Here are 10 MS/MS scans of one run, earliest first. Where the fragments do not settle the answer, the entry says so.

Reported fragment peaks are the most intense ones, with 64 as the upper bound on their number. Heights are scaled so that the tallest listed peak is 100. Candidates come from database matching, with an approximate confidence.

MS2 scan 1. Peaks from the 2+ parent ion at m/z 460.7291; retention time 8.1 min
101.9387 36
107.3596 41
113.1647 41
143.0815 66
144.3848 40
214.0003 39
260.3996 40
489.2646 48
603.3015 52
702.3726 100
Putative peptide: SMVNNDIK
Confidence in the match: 0.90
Runners-up: n/a
Peak identities:
101.9387 36 ?
107.3596 41 ?
113.1647 41 ?
143.0815 66 ?
144.3848 40 ?
214.0003 39 ?
260.3996 40 ?
489.2646 48 y4
603.3015 52 y5
702.3726 100 y6

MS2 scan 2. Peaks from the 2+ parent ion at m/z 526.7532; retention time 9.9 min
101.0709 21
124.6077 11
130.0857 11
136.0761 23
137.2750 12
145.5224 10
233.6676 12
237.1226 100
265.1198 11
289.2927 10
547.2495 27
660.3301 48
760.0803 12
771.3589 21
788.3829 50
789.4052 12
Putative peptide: TYQLEENR
Confidence in the match: 0.90
Runners-up: n/a
Peak identities:
101.0709 21 imm Q
124.6077 11 ?
130.0857 11 ?
136.0761 23 imm Y
137.2750 12 ?
145.5224 10 ?
233.6676 12 ?
237.1226 100 a2
265.1198 11 b2
289.2927 10 ?
547.2495 27 y4
660.3301 48 y5
760.0803 12 ?
771.3589 21 y6-NH3
788.3829 50 y6
789.4052 12 ?

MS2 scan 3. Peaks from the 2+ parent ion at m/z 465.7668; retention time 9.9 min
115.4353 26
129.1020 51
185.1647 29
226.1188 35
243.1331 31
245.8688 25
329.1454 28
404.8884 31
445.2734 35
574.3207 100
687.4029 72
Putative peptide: GSVIEAQVK
Confidence in the match: 0.90
Runners-up: n/a
Peak identities:
115.4353 26 ?
129.1020 51 y1-H2O
185.1647 29 ?
226.1188 35 b3-H2O
243.1331 31 internal IE
245.8688 25 ?
329.1454 28 internal EAQ
404.8884 31 ?
445.2734 35 y4
574.3207 100 y5
687.4029 72 y6

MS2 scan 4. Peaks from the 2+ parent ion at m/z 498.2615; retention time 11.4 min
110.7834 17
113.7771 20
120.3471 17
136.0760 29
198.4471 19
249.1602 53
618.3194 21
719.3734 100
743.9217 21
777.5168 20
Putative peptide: YITEINSR
Confidence in the match: 0.90
Runners-up: n/a
Peak identities:
110.7834 17 ?
113.7771 20 ?
120.3471 17 ?
136.0760 29 imm Y
198.4471 19 ?
249.1602 53 a2
618.3194 21 y5
719.3734 100 y6
743.9217 21 ?
777.5168 20 ?

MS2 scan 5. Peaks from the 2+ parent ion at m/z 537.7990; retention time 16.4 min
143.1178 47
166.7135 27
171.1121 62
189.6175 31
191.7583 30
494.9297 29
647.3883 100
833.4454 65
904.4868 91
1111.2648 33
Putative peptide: VAAGEPYVIR
Confidence in the match: 0.90
Runners-up: n/a
Peak identities:
143.1178 47 a2
166.7135 27 ?
171.1121 62 b2
189.6175 31 ?
191.7583 30 ?
494.9297 29 ?
647.3883 100 y5
833.4454 65 y7
904.4868 91 y8
1111.2648 33 ?

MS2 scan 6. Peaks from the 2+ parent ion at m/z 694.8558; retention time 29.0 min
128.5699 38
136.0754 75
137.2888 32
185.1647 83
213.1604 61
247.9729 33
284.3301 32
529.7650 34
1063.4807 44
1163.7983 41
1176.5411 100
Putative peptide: IVIDSEWELER
Confidence in the match: 0.60
Runners-up: n/a
Peak identities:
128.5699 38 ?
136.0754 75 ?
137.2888 32 ?
185.1647 83 a2
213.1604 61 b2
247.9729 33 ?
284.3301 32 ?
529.7650 34 ?
1063.4807 44 y8
1163.7983 41 ?
1176.5411 100 y9

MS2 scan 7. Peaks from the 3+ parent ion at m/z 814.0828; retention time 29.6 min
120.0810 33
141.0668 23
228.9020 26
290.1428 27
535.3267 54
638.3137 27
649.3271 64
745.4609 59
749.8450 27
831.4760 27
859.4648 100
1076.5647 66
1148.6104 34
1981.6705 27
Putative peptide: DRYLTPIFGTEASDEPLPKYK
Confidence in the match: 0.90
Runners-up: n/a
Peak identities:
120.0810 33 imm F
141.0668 23 ?
228.9020 26 ?
290.1428 27 ?
535.3267 54 y4
638.3137 27 b11-H2O 2+
649.3271 64 b5
745.4609 59 y6
749.8450 27 ?
831.4760 27 a7
859.4648 100 b7
1076.5647 66 y9
1148.6104 34 ?
1981.6705 27 ?

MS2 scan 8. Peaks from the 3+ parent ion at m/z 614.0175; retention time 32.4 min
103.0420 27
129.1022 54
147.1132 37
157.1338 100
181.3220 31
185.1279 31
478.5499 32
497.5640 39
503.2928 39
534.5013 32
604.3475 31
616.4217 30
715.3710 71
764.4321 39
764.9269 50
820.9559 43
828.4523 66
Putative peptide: AIQMLDLVKIPDAEKR
Confidence in the match: 0.90
Runners-up: n/a
Peak identities:
103.0420 27 ?
129.1022 54 ?
147.1132 37 ?
157.1338 100 a2
181.3220 31 ?
185.1279 31 b2
478.5499 32 ?
497.5640 39 ?
503.2928 39 y4
534.5013 32 ?
604.3475 31 ?
616.4217 30 ?
715.3710 71 y6
764.4321 39 y13 2+
764.9269 50 y13 2+ isotope
820.9559 43 ?
828.4523 66 y7

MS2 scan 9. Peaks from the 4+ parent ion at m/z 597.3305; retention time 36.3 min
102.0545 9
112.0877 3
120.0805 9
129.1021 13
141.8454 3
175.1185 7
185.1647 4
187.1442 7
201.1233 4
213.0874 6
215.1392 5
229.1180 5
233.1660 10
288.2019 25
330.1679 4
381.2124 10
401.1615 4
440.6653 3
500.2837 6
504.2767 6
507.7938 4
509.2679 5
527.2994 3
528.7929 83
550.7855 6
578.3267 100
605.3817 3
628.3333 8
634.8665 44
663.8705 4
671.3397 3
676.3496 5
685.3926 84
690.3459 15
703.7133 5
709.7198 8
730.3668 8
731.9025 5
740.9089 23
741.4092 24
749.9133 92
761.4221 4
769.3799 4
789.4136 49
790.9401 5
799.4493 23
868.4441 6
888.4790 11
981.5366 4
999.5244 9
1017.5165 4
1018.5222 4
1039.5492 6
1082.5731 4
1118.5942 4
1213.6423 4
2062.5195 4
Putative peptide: LFKDGEVVETLVGLRPESELR
Confidence in the match: 0.99
Runners-up: n/a
Peak identities:
102.0545 9 imm E
112.0877 3 imm R-NH3
120.0805 9 imm F
129.1021 13 ?
141.8454 3 ?
175.1185 7 y1
185.1647 4 ?
187.1442 7 internal TL-CO
201.1233 4 internal EV-CO
213.0874 6 ?
215.1392 5 internal TL
229.1180 5 internal EV
233.1660 10 a2
288.2019 25 y2
330.1679 4 internal VET
381.2124 10 ?
401.1615 4 ?
440.6653 3 ?
500.2837 6 y8 2+
504.2767 6 b4
507.7938 4 ?
509.2679 5 b9 2+
527.2994 3 ?
528.7929 83 y9 2+
550.7855 6 b10-H2O 2+
578.3267 100 y10 2+
605.3817 3 ?
628.3333 8 ?
634.8665 44 y11 2+
663.8705 4 ?
671.3397 3 ?
676.3496 5 ?
685.3926 84 y12 2+
690.3459 15 b6
703.7133 5 ?
709.7198 8 ?
730.3668 8 y6
731.9025 5 ?
740.9089 23 y13-H2O 2+
741.4092 24 y13-NH3 2+
749.9133 92 y13 2+
761.4221 4 a7
769.3799 4 ?
789.4136 49 b7
790.9401 5 y14-NH3 2+
799.4493 23 y14 2+
868.4441 6 ?
888.4790 11 b8
981.5366 4 y8-H2O
999.5244 9 y18 2+
1017.5165 4 b9
1018.5222 4 b9 isotope
1039.5492 6 y9-NH3
1082.5731 4 ?
1118.5942 4 ?
1213.6423 4 b11-H2O
2062.5195 4 ?

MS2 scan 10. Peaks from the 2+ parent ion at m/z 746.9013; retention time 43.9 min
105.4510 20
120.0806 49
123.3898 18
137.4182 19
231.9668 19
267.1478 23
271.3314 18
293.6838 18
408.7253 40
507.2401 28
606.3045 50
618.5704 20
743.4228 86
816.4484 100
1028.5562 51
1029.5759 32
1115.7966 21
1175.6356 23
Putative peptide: VAFFGLDPNLMIR
Confidence in the match: 0.90
Runners-up: n/a
Peak identities:
105.4510 20 ?
120.0806 49 imm F
123.3898 18 ?
137.4182 19 ?
231.9668 19 ?
267.1478 23 ?
271.3314 18 ?
293.6838 18 ?
408.7253 40 ?
507.2401 28 ?
606.3045 50 ?
618.5704 20 ?
743.4228 86 y6
816.4484 100 ?
1028.5562 51 y9
1029.5759 32 ?
1115.7966 21 ?
1175.6356 23 y10

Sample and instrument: The biological material was derived from Eubacterium maltosivorans. Eubacterium maltosivorans, a human gut bacterium, was grown on different quaternary amines (carnitine, choline, betaine) and a further condition to identify proteins such as trimethylamine methyltransferases and bacterial microcompartment proteins involved in their degradation. Each condition was done in two biological replicates and analysed by shotgun proteomics. Sample conditions: material: cells; medium: basal medium with 2.5 g/L peptone and 2.5 g/L yeast extract; treatment: betaine; dose: 20 mM; time: late exponential phase. The protein sample was treated with trypsin for digestion. Acquisition details: instrument Orbitrap Exploris 480, fragmentation HCD.